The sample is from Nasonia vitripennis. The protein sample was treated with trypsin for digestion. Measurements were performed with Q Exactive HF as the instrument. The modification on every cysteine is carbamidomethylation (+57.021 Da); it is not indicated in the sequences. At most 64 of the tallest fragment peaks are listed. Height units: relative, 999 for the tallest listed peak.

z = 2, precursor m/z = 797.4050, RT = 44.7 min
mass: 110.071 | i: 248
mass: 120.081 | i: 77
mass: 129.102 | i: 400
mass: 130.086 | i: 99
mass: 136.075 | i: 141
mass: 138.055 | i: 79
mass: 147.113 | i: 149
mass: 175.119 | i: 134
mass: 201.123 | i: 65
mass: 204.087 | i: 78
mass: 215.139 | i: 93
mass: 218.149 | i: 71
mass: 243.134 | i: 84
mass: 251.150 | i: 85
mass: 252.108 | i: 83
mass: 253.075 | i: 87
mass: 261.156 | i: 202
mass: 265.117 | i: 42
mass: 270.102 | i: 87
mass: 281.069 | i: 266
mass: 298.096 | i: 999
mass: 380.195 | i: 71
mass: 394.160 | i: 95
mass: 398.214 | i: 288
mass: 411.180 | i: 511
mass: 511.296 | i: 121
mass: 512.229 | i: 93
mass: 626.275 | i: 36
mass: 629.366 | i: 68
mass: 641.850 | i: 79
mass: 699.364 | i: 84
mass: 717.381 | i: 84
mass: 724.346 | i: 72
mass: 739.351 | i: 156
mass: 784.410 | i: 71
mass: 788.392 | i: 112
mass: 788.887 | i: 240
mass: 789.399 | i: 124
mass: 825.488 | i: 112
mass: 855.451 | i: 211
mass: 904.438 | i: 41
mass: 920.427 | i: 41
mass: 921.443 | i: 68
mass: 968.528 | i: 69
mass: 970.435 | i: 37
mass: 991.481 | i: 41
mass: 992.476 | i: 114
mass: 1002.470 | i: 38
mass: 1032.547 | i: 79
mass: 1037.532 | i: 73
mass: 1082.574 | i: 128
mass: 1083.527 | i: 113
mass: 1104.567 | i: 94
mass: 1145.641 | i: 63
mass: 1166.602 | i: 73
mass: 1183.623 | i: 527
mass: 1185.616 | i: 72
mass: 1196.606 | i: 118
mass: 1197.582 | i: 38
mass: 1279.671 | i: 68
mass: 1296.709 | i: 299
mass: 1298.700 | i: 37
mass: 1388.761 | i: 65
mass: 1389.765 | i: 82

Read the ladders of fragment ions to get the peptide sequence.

From precursor m/z 797.4050 and charge 2+, the neutral mass comes to 1592.795 Da.

The y ladder begins at 19.018 (water plus a proton) and is read from the C-terminus:
y1 147.113: +128.095 = K
y2 261.156: +114.043 = N
y3 398.214: +137.058 = H
y4 511.296: +113.082 = L/I
y6 784.410: +273.114 = maybe C(+57.02) + L/I, or S + W; order not shown
y7 855.451: +71.041 = A
y8 968.528: +113.077 = L/I
y9 1082.574: +114.046 = N
y10 1183.623: +101.049 = T
y11 1296.709: +113.086 = L/I
Subtracting the last y ion from MH+: 297.09 = maybe C(+57.02) + H; order not shown

Beginning at a proton (1.007), read the b ions from the N-terminus:
b2 298.096: +297.089 = maybe C(+57.02) + H; order not shown
b3 411.180: +113.084 = L/I
b4 512.229: +101.049 = T
b5 626.275: +114.046 = N
b6 739.351: +113.076 = L/I
b8 970.435: +231.084 = maybe A + C(+57.02); order not shown
b10 1196.606: +226.171 = possibly L/I + L/I
What is left from the last b ion to MH+ less water: 379.19 = a gap of unknown composition

b 970.435 plus y 784.410 differs from the neutral mass plus two protons by 160.03 = C(+57.02)
b 970.435 plus y 511.296 differs from the neutral mass plus two protons by 113.08 = L/I

Putting the steps together: [gap 297.089]LTNLACLLHNK. This is not a full sequence. I and L are not distinguished.

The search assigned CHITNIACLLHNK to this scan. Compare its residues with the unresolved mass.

Gap 297.089 -> C[+57.0215]H (297.090)
Its calculated mass is 1592.792 Da, and the precursor gives 1592.795.

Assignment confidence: very high, 99%
Fragment ions:
y1: 147.113
y2: 261.156
y3: 398.214
y4: 511.296
y6: 784.410
y7: 855.451
y8: 968.528
y9: 1082.574
y10: 1183.623
y11: 1296.709
y12^2: 717.381
b2: 298.096
b3: 411.180
b4: 512.229
b5: 626.275
b6: 739.351
b8: 970.435
b10: 1196.606
b12^2: 724.346
y1-H2O: 129.102
y1-NH3: 130.086
y10-NH3: 1166.602
y11-NH3: 1279.671
a2: 270.102
p-H2O^2: 788.392
p-NH3^2: 788.887
IT internal: 215.139
HI internal: 251.150
HN internal: 252.108
imm H: 110.071